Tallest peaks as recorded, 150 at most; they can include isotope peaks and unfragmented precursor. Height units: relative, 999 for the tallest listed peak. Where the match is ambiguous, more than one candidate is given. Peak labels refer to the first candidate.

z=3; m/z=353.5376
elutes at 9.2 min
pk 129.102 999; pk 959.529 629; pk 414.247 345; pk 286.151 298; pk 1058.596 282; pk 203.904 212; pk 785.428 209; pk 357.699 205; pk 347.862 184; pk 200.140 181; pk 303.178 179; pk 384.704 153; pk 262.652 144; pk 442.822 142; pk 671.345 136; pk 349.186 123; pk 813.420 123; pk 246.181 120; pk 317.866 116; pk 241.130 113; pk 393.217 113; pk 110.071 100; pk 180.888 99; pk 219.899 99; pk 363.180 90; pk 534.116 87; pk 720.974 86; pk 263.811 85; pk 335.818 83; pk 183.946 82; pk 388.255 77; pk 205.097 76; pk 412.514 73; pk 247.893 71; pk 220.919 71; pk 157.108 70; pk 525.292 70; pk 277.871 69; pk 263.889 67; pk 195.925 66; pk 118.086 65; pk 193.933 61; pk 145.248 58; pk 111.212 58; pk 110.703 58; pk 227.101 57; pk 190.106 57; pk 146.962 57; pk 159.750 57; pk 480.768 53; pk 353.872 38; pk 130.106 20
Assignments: y1 = 118.086; y2 = 246.181; b4-H2O^2 = 262.652; b2 = 286.151; parent-NH3^3 = 347.862; b6-NH3^2 = 363.180; y4 = 388.255; b3 = 414.247; b5 = 671.345; a7 = 785.428; b7 = 813.420; parent = 1058.596
Rank 1: REKQEAAKV, probability 99%
Modified residues: none
Formula: C44H79N15O15
Error: +2.8 ppm
Intensity explained: 29%
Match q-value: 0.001
Source protein: Zinc finger protein 350 (ZNF350, Q9GZX5)
Residues: 426-434
Taxon: Homo sapiens
Stretches of unproven order: R1-E2, Q4-E5

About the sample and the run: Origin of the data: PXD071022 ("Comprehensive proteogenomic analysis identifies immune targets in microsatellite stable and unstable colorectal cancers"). The biological source of the sample is Homo sapiens. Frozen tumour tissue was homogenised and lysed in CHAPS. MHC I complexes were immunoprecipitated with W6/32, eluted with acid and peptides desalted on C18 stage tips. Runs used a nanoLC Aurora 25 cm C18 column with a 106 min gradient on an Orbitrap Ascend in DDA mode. Sample details: material: primary tumor tissue (large intestine); clinical group: mucinous adenocarcinoma; extract: HLA class I peptides (W6/32 immunoprecipitation). Measurement was carried out with no protease digestion. Measured on Orbitrap Ascend.